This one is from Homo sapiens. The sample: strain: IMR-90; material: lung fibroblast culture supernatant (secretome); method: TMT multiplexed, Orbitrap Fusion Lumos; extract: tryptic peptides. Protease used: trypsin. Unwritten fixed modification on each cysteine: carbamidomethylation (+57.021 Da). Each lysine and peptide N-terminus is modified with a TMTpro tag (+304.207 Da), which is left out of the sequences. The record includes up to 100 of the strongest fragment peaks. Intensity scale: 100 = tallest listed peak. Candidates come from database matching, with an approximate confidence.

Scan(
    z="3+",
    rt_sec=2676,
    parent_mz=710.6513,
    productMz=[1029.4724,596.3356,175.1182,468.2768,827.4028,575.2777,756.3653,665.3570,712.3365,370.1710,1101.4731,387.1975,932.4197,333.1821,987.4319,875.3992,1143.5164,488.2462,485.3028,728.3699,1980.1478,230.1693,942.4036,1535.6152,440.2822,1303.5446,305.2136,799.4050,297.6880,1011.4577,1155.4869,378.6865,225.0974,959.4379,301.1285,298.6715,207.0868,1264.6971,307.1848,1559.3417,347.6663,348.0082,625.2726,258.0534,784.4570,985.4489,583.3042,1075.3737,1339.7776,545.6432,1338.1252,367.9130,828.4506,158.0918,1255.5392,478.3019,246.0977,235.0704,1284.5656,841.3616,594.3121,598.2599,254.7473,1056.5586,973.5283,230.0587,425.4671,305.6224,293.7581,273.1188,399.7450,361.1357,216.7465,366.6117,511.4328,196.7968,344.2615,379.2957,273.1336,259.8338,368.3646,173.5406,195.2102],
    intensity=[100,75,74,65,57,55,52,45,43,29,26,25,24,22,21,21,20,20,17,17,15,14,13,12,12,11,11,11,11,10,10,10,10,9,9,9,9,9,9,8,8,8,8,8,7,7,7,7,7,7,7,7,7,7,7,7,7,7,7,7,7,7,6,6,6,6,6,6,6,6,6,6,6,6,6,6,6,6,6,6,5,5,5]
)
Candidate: YQCACNPGYHSTPDR (very high)
Mods: only the fixed ones | Elemental formula: C83[13C]7H133N25[15N]2O29S2 | Calculated mass: 2128.9379 Da | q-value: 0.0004
Peak annotations: 158.09 [y1-NH3], 175.12 [y1], 207.09 [internal HS-H2O], 225.10 [internal HS], 273.12 [y2-NH3], 273.13 [internal YH-CO], 301.13 [internal YH], 305.21 [intact tag], 347.67 [y6-H2O 2+], 370.17 [y3-NH3], 387.20 [y3], 440.28 [a1], 468.28 [b1], 488.25 [y4], 575.28 [y5], 596.34 [b2], 712.34 [y6], 728.37 [a3], 756.37 [b3], 799.41 [a4], 827.40 [b4], 875.40 [y7], 932.42 [y8], 959.44 [a5], 987.43 [b5], 1011.46 [y9-H2O], 1029.47 [y9], 1101.47 [b6], 1143.52 [y10], 1255.54 [b8], 1303.54 [y11]